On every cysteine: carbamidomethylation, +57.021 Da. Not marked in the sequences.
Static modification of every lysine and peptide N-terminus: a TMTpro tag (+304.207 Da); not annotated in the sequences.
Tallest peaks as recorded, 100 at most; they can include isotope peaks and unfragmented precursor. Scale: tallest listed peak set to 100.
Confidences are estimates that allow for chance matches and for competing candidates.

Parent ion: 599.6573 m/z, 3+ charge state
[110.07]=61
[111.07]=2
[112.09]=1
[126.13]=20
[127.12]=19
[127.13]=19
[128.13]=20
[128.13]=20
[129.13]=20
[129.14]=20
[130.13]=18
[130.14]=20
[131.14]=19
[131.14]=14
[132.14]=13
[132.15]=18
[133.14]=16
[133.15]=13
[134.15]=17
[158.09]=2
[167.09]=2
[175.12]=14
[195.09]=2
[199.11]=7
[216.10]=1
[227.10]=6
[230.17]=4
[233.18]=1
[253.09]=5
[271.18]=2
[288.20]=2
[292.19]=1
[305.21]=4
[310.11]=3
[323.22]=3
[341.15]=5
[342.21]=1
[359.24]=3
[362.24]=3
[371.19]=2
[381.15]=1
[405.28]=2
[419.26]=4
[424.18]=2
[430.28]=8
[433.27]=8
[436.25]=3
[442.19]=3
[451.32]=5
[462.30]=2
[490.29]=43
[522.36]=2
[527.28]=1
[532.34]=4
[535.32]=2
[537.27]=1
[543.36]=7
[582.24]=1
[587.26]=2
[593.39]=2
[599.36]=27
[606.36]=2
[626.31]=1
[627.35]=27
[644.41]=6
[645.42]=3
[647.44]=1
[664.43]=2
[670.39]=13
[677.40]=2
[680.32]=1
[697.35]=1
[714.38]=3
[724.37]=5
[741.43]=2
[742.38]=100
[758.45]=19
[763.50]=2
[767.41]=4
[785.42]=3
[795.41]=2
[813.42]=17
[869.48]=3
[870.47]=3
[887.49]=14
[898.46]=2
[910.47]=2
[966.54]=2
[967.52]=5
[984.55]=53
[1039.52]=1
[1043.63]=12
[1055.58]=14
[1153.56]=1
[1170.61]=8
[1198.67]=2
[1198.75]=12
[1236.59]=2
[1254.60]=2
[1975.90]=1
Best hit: GAGHDAPENTLAAIR
Estimated confidence: firm, 99%
Also possible: none
PTMs: only the fixed ones
Chemical formula: C70[13C]7H126N22[15N]2O25
Calculated monoisotopic mass: 1795.9501 Da
Error: -0.0 ppm
Backbone bonds with an ion: 14 of 14
Protein: Glycerophosphodiester phosphodiesterase 1 (GDE1, A0A9F2WGM2)
Organism: Python bivittatus
Observed mass: 1795.950 Da
Residues whose order the peaks leave open: none
Assigned peaks:
110.07 → immonium H
111.07 → immonium H iso1
112.09 → immonium R-NH3
126.13 → tag reporter
127.12 → tag reporter
127.13 → tag reporter
128.13 → tag reporter
128.13 → tag reporter
129.13 → tag reporter
129.14 → tag reporter
130.13 → tag reporter
130.14 → tag reporter
131.14 → tag reporter
131.14 → tag reporter
132.14 → tag reporter
132.15 → tag reporter
133.14 → tag reporter
133.15 → tag reporter
134.15 → tag reporter
158.09 → y1-NH3
167.09 → int(GH-CO)
175.12 → y1
195.09 → int(GH)
199.11 → int(PE-CO)
216.10 → int(NT)
227.10 → int(PE)
253.09 → int(HD)
271.18 → y2-NH3
288.20 → y2
305.21 → whole tag
310.11 → int(GHD)
341.15 → int(PEN)
342.21 → y3-NH3
359.24 → y3
362.24 → b1
381.15 → int(AGHD)
405.28 → a2
430.28 → y4
433.27 → b2
442.19 → int(PENT)
462.30 → a3
490.29 → b3
543.36 → y5
599.36 → a4
626.31 → int(PENTLA)
627.35 → b4
644.41 → y6
714.38 → a5
724.37 → b5-H2O
741.43 → y7-NH3
742.38 → b5
758.45 → y7
785.42 → a6
795.41 → b6-H2O
813.42 → b6
869.48 → y8-H2O
870.47 → y8-NH3
887.49 → y8
910.47 → b7
966.54 → y9-H2O
967.52 → y9-NH3
984.55 → y9
1039.52 → b8
1055.58 → y10
1153.56 → b9
1170.61 → y11
1236.59 → b10-H2O
1254.60 → b10

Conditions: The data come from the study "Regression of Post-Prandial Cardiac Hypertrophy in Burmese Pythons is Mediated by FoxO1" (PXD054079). Sampled organism(s): Python bivittatus. Digestion was done with trypsin. The experiment used Q Exactive HF-X as its mass spectrometer. Processing: isotope clusters collapsed and converted to charge 1; other peaks left as measured.